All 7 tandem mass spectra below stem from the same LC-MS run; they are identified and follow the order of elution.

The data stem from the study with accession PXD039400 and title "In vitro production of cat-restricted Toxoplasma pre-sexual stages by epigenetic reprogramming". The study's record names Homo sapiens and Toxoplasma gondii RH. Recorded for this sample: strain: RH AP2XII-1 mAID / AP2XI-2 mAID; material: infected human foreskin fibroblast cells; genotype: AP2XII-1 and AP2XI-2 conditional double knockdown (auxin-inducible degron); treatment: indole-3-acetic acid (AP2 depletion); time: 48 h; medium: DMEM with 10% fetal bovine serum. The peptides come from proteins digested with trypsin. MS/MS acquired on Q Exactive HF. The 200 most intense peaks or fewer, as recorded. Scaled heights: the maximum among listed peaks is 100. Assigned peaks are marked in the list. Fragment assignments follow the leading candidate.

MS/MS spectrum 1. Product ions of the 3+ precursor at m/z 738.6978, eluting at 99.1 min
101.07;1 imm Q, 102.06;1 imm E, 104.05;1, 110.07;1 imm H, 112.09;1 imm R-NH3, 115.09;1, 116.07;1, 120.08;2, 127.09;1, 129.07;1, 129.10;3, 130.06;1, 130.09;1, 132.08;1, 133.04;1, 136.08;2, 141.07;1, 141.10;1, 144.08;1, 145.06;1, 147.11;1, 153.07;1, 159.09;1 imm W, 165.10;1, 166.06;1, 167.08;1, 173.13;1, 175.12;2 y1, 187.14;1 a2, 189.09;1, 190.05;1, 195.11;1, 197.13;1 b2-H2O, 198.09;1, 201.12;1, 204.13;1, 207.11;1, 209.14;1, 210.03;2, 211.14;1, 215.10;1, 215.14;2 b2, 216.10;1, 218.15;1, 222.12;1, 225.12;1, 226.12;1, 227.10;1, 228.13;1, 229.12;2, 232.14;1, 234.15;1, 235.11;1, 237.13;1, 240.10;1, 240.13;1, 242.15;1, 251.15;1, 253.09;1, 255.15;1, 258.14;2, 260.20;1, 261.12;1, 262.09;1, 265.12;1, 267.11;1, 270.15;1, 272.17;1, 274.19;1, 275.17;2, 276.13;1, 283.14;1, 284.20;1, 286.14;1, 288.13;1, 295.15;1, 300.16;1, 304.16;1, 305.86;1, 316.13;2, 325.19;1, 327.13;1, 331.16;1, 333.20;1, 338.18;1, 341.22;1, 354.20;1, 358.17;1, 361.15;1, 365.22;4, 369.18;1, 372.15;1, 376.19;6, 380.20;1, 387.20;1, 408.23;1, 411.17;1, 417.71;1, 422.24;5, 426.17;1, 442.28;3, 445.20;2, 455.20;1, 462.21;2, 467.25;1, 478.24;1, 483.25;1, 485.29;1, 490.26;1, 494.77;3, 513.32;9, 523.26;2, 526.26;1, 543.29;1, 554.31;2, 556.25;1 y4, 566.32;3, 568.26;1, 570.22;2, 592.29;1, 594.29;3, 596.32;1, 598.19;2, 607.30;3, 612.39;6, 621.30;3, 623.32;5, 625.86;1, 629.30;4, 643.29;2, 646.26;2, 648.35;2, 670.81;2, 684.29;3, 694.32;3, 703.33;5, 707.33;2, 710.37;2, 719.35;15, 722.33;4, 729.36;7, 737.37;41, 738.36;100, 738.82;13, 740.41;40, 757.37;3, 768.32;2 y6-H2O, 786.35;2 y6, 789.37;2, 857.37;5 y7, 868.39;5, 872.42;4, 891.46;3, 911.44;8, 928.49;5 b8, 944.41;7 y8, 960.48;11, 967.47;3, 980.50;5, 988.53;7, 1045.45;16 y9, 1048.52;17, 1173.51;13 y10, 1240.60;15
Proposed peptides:
1. ITSQQALWLQTSATEDEHR (secure)
Precursor error: +0.1 ppm | Intensity explained: 12% | Bonds covered: 9 of 18 | Species: Toxoplasma gondii | Measured neutral mass: 2213.072 Da

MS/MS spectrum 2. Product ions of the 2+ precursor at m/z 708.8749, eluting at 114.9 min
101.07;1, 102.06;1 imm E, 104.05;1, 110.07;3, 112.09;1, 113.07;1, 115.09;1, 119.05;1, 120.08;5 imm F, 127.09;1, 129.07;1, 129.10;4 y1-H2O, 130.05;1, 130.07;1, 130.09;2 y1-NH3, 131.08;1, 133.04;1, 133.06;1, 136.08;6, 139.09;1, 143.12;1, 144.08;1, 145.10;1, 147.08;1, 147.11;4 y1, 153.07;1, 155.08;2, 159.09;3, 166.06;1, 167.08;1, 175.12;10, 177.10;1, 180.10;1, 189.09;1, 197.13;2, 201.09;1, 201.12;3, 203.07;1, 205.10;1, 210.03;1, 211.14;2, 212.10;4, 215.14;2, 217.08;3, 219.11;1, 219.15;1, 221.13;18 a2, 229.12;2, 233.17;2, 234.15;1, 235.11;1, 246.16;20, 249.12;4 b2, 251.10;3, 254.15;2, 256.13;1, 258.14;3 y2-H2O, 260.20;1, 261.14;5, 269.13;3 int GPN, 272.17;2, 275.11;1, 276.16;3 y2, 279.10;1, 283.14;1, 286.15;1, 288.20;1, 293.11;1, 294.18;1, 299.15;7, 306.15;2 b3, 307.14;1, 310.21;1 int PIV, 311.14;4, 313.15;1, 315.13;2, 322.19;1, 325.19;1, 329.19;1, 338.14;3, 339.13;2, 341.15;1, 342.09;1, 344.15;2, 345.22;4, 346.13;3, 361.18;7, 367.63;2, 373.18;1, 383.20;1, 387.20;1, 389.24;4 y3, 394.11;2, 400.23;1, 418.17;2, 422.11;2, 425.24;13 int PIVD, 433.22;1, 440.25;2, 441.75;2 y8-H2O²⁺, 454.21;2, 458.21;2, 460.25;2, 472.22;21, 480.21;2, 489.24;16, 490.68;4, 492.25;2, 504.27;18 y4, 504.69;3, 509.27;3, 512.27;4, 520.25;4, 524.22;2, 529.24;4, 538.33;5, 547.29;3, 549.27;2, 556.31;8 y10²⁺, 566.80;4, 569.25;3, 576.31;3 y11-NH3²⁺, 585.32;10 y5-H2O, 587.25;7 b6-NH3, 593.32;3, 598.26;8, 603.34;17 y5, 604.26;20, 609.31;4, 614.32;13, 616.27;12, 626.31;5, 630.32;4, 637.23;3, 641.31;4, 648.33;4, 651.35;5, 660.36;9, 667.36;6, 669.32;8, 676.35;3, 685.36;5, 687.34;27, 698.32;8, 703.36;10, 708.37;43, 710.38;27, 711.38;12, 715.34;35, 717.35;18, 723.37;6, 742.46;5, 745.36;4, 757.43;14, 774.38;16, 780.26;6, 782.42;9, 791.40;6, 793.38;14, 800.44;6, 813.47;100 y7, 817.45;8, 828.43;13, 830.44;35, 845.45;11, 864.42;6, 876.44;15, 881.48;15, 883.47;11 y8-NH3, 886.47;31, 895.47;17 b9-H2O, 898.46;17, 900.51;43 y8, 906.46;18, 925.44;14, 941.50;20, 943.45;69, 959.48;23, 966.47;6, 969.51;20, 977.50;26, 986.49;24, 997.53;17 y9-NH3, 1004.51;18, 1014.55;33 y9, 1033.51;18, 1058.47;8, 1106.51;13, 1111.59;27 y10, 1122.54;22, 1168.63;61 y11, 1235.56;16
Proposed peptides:
1. TFGPNSPIVDIEK (secure)
Precursor error: +4.0 ppm | Intensity explained: 29% | Bonds covered: 10 of 12 | Species: Toxoplasma gondii | Measured neutral mass: 1415.735 Da

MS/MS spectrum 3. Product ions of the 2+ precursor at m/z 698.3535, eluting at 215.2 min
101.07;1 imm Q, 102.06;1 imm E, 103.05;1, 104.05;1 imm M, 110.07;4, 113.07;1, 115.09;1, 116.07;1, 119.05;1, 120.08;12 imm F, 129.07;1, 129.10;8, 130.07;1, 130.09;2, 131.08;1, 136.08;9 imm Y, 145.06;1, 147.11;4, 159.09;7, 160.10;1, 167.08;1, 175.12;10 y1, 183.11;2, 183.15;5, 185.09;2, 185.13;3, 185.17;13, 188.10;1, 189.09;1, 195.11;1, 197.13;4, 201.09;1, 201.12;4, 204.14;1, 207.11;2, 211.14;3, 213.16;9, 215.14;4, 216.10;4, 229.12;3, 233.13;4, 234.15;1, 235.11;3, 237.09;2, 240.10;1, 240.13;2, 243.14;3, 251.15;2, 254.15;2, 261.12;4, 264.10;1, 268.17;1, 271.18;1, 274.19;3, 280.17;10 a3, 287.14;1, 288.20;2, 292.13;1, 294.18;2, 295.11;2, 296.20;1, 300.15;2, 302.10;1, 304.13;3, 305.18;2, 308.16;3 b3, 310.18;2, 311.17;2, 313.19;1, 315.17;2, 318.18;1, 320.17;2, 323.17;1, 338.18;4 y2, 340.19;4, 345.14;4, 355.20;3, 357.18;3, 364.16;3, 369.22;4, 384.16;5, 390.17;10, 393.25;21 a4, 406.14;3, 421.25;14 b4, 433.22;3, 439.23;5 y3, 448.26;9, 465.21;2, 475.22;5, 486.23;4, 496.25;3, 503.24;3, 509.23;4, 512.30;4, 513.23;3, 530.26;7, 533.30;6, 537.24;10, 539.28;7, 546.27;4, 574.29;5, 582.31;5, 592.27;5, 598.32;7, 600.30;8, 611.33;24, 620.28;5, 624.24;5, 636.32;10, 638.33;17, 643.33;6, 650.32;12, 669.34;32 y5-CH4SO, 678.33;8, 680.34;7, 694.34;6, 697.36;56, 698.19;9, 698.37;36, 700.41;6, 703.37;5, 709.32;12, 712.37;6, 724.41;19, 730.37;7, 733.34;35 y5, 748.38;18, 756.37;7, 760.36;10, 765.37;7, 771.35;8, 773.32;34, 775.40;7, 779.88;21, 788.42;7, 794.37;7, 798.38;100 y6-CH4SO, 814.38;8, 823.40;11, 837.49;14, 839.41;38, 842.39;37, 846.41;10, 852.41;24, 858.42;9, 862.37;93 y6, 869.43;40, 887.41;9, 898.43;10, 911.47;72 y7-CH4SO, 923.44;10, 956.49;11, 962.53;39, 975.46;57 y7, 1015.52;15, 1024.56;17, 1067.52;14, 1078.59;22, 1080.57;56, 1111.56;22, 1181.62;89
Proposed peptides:
1. (-17.03)-QPVLIEFM(+15.99)TYR (secure)
Precursor error: +1.4 ppm | Intensity explained: 29% | Bonds covered: 7 of 10 | Measured neutral mass: 1394.692 Da

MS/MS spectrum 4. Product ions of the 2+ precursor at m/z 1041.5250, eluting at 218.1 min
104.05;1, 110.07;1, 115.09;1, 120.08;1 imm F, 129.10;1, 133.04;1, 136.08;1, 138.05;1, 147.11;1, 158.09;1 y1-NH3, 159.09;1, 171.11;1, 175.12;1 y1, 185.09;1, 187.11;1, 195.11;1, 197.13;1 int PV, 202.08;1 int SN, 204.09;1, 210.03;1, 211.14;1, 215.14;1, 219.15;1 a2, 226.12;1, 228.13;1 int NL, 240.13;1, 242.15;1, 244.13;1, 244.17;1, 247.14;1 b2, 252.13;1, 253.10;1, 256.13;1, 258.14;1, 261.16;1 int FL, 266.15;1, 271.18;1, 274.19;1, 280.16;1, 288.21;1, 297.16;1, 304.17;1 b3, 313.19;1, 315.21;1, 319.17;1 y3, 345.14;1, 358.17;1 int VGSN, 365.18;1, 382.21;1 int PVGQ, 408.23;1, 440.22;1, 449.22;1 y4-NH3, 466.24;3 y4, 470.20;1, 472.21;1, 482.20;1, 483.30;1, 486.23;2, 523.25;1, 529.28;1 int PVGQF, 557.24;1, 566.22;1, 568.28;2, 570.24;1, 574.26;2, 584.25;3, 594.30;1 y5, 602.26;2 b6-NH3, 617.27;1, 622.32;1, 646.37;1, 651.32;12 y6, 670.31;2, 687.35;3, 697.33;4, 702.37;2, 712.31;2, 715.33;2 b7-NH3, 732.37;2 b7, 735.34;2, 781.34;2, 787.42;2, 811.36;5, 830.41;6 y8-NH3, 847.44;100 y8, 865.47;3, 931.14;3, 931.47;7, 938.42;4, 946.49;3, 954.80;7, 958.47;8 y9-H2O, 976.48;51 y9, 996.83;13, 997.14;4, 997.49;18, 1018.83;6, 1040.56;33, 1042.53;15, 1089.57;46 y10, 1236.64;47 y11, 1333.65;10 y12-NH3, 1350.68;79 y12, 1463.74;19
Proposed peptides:
1. FVGSNNLNFLEPVGQFGSR (secure)
Precursor error: +1.2 ppm | Intensity explained: 66% | Bonds covered: 12 of 18 | Measured neutral mass: 2081.035 Da

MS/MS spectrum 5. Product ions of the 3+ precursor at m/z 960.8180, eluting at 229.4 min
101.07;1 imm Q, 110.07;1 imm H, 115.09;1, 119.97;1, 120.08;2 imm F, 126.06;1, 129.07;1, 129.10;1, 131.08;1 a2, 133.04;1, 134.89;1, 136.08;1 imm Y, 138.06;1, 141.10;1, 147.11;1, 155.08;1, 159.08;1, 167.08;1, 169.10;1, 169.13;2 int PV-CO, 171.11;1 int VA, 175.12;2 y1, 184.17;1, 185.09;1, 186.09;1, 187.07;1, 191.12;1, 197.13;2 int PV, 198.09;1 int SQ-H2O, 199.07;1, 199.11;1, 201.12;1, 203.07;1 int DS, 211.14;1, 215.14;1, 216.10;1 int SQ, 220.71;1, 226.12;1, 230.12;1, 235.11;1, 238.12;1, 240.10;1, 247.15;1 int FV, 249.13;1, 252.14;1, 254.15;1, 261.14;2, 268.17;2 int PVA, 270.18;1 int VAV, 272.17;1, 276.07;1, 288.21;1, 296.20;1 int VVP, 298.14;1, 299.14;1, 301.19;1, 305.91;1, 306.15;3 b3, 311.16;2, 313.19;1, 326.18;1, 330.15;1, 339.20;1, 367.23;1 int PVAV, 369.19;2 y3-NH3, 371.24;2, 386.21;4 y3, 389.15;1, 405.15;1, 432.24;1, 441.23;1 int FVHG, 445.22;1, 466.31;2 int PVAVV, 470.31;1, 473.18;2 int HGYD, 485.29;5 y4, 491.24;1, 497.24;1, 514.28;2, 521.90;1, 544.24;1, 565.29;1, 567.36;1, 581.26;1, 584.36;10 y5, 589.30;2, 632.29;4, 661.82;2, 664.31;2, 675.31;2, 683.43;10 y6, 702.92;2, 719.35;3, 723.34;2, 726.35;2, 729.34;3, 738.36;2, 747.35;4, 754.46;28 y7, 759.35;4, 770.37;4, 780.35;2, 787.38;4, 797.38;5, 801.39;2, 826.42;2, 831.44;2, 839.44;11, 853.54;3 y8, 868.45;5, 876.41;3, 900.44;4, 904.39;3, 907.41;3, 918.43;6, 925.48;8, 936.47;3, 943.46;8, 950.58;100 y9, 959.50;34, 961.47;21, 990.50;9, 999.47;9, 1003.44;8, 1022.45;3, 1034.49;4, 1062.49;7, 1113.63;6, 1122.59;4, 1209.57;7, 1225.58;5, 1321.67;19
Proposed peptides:
1. SAFVDNIFVHGYDSQSYPVAVVVPNR (probable)
Precursor error: +2.8 ppm | Intensity explained: 40% | Bonds covered: 9 of 25 | Measured neutral mass: 2879.432 Da

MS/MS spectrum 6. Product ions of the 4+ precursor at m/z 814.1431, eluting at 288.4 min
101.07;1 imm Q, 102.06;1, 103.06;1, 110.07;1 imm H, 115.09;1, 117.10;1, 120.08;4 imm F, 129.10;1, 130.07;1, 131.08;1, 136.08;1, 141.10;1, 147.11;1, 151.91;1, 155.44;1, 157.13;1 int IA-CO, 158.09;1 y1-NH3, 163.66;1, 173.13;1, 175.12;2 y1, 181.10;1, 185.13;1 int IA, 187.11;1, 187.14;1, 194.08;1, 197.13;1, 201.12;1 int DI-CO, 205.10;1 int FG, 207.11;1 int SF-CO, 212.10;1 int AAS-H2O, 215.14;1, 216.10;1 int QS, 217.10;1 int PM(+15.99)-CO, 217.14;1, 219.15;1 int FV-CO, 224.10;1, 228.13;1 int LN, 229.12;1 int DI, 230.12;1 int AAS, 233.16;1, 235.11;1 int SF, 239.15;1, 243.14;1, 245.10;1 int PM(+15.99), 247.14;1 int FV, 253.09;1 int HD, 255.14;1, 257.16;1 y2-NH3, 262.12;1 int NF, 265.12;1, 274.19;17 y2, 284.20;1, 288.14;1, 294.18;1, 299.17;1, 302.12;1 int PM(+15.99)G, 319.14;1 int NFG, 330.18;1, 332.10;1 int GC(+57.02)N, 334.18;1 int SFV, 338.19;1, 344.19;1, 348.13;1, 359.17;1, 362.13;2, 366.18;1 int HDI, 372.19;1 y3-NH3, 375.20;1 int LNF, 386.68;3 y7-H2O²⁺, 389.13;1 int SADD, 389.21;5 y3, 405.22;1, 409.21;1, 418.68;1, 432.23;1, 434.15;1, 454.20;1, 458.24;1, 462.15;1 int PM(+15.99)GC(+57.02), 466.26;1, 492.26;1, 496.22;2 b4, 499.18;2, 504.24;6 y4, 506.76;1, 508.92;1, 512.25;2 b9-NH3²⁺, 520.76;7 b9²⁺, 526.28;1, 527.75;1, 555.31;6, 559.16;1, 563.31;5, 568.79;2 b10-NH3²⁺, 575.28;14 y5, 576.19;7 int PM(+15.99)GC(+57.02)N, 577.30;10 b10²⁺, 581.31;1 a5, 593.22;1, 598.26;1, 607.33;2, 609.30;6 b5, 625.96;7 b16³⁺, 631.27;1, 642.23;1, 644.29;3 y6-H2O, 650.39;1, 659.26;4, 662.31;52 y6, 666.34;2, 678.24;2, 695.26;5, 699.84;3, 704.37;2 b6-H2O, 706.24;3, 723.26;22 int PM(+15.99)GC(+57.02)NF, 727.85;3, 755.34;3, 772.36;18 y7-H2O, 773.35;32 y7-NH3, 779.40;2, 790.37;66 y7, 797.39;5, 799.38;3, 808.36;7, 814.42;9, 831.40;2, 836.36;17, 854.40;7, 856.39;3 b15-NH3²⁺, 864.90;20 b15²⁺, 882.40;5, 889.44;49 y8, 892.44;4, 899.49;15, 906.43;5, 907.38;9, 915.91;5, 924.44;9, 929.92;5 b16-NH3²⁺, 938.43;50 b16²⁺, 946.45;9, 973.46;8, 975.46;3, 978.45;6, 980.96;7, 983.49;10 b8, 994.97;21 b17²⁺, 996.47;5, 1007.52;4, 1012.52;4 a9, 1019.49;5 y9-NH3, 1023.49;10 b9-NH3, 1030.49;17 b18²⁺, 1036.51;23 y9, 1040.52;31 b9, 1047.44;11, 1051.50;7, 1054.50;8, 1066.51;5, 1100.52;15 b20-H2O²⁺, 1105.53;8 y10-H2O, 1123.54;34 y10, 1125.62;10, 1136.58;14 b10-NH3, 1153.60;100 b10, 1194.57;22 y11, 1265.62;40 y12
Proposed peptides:
1. DKHDILNFGIPM(+15.99)GC(+57.02)NFIAASFVQSADDVR (secure)
Precursor error: +3.1 ppm | Intensity explained: 75% | Bonds covered: 19 of 28 | Species: Toxoplasma gondii | Measured neutral mass: 3252.543 Da
Probable co-eluting peptide: FHGILDQGEGVLIIFDEPPVDK (3+, m/z 813.43): y1 147.11, y5 555.31, y7 799.38, y8 946.45, b10 1054.50

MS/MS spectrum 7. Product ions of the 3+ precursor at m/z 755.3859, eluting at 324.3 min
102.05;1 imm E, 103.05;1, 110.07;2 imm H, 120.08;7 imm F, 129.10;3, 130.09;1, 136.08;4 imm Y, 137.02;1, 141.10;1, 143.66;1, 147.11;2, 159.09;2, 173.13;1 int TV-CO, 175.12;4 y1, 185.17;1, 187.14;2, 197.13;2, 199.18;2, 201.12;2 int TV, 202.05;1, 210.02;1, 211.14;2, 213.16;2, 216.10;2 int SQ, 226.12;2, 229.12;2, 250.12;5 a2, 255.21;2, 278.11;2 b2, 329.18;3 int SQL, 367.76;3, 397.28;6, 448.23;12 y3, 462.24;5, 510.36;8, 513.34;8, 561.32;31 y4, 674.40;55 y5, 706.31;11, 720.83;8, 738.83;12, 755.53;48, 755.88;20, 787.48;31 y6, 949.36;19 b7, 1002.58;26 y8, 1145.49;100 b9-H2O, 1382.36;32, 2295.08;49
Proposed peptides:
1. NYFEHEELTVSQLLLC(+57.02)LR (probable)
Precursor error: +2.3 ppm | Intensity explained: 56% | Bonds covered: 8 of 17 | Species: Homo sapiens | Measured neutral mass: 2263.136 Da